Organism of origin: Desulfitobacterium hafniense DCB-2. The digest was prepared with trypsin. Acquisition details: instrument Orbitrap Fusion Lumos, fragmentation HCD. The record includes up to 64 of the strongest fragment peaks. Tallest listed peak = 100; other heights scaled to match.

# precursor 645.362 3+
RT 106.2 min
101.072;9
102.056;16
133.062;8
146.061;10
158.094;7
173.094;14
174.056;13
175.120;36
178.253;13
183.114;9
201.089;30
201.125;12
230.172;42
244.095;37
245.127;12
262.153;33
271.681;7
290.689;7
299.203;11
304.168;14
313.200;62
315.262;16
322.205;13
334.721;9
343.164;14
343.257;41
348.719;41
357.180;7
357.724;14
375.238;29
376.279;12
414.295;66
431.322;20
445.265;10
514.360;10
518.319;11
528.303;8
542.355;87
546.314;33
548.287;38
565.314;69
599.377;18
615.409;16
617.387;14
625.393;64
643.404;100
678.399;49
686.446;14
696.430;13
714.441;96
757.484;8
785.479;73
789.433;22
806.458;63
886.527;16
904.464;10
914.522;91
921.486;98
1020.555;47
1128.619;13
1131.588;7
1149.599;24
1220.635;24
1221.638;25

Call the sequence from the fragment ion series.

For the precursor at m/z 645.362 in charge state 3+, the neutral mass is 1933.064 Da.

With water plus a proton (19.018) as the starting point, the y ladder from the C-terminus reads:
y1 175.120: +156.102 = R
y2 262.153: +87.033 = S
y3 375.238: +113.085 = L/I
y4 565.314: +190.076 = W(+3.99)
y5 678.399: +113.085 = L/I
y6 806.458: +128.059 = Q
y7 921.486: +115.028 = D
y8 1020.555: +99.069 = V
y9 1149.599: +129.044 = E
y10 1220.635: +71.036 = A
Going from the last y ion to the whole peptide (MH+): 713.44 = a gap that this step does not resolve

b ladder, starting at 1.007 for a proton, read from the N-terminus:
b1 343.257: +342.250 = L/I with the terminal +229.16
b2 414.295: +71.038 = A
b3 542.355: +128.060 = Q
b4 643.404: +101.049 = T
b5 714.441: +71.037 = A
b6 785.479: +71.038 = A
b7 914.522: +129.043 = E
b9 1128.619: +214.097 = perhaps D + V (order unknown)

The peptide in the match is (+229.16)-IAQTAAEVDQIW(+3.99)LSR, at 1933.047 Da by calculation. The steps do not tell L from I, so the letters chosen there are not shown by the ladders.

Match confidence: 90%
Peaks accounted for: 101.072 -> immonium Q, 102.056 -> immonium E, 158.094 -> y1-NH3, 173.094 -> int. TA, 175.120 -> y1, 183.114 -> int. LS-H2O, 201.089 -> int. AE, 201.125 -> int. LS, 230.172 -> tag ion, 244.095 -> int. DQ, 245.127 -> y2-NH3, 262.153 -> y2, 304.168 -> int. IW(+3.99), 315.262 -> a1, 343.164 -> int. VDQ, 343.257 -> b1, 357.180 -> int. DQI, 375.238 -> y3, 414.295 -> b2, 514.360 -> a3, 542.355 -> b3, 548.287 -> y4-NH3, 565.314 -> y4, 615.409 -> a4, 625.393 -> b4-H2O, 643.404 -> b4, 678.399 -> y5, 686.446 -> a5, 696.430 -> b5-H2O, 714.441 -> b5, 757.484 -> a6, 785.479 -> b6, 789.433 -> y6-NH3, 806.458 -> y6, 886.527 -> a7, 904.464 -> y7-NH3, 914.522 -> b7, 921.486 -> y7, 1020.555 -> y8, 1128.619 -> b9, 1131.588 -> y9-H2O, 1149.599 -> y9, 1220.635 -> y10, 1221.638 -> y10 isotope